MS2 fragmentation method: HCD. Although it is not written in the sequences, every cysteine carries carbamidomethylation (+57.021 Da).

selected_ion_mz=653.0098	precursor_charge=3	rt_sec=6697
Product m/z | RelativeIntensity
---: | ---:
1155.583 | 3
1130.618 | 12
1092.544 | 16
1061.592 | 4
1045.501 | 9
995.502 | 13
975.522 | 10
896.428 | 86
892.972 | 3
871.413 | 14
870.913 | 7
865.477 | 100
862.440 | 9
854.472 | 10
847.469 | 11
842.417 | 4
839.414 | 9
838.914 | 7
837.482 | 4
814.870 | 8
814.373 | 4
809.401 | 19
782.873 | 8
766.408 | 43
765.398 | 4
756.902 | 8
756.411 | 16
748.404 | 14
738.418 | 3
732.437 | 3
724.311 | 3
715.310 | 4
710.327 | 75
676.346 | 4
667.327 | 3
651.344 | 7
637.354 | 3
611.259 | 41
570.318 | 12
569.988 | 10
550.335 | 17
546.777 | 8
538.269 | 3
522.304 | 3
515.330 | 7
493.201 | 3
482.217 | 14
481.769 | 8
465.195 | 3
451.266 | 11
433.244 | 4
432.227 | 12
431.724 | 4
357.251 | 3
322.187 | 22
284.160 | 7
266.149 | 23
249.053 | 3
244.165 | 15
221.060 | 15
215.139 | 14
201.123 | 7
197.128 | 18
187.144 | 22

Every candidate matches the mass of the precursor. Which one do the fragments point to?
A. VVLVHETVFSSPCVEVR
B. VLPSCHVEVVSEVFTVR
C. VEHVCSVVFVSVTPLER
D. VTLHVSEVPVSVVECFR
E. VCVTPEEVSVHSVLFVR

VTLHVSEVPVSVVECFR, candidate D.

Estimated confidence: high, 99%
Fragment matches:
* 322.187 = y2
* 482.217 = y3
* 611.259 = y4
* 710.327 = y5
* 809.401 = y6
* 896.428 = y7
* 995.502 = y8
* 1092.544 = y9
* 546.777 = y9++
* 201.123 = b2
* 451.266 = b4
* 550.335 = b5
* 766.408 = b7
* 865.477 = b8
* 433.244 = b8++
* 481.769 = b9++
* 1061.592 = b10
* 465.195 = y3-NH3
* 538.269 = y9-NH3++
* 748.404 = b7-H2O
* 847.469 = b8-H2O
* 522.304 = b10-H2O++
* 1130.618 = b11-H2O
* 738.418 = a7
* 837.482 = a8
* 187.144 = int. TL-CO
* 197.128 = int. VP
* 215.139 = int. TL
* 266.149 = int. PVS-H2O
* 284.160 = int. PVS